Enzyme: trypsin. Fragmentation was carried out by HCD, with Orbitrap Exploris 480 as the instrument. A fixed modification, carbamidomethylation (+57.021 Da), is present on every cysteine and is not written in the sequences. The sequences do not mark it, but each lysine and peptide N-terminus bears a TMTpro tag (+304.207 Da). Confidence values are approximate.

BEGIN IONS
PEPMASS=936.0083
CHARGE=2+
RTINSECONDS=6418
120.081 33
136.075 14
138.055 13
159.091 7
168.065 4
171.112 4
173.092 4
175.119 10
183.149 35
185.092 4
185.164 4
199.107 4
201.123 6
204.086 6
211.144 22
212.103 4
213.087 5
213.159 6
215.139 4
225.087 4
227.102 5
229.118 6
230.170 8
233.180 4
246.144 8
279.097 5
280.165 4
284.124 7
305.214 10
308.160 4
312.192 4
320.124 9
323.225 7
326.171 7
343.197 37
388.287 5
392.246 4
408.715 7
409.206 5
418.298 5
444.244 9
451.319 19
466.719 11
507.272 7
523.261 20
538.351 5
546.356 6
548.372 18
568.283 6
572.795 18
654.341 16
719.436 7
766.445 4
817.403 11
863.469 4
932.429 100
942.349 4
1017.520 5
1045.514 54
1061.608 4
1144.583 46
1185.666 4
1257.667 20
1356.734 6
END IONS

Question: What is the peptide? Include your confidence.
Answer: SDFYDIVLVATPLN 0.99

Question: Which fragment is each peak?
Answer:
m/z 120.081: imm(F)
m/z 136.075: imm(Y)
m/z 171.112: VA internal
m/z 173.092: AT internal
m/z 183.149: PL-CO internal
m/z 185.164: IV-CO internal
m/z 199.107: TP internal
m/z 211.144: PL internal
m/z 213.159: IV internal
m/z 229.118: y2-NH3+
m/z 246.144: y2+
m/z 279.097: YD internal
m/z 305.214: cleaved tag
m/z 312.192: TPL internal
m/z 326.171: y3-NH3+
m/z 343.197: y3+
m/z 392.246: b1+
m/z 444.244: y4+
m/z 507.272: b2+
m/z 654.341: b3+
m/z 817.403: b4+
m/z 932.429: b5+
m/z 1017.520: a6+
m/z 1045.514: b6+
m/z 1144.583: b7+
m/z 1257.667: b8+
m/z 1356.734: b9+

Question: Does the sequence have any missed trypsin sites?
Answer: Zero missed sites.

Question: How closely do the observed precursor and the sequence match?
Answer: The calculated value is m/z 936.0097, and the resulting error is -1.5 ppm.

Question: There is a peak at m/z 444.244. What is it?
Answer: The ion y4+ gives the peak at m/z 444.244; it corresponds to the last 4 residues (TPLN), charge 1+.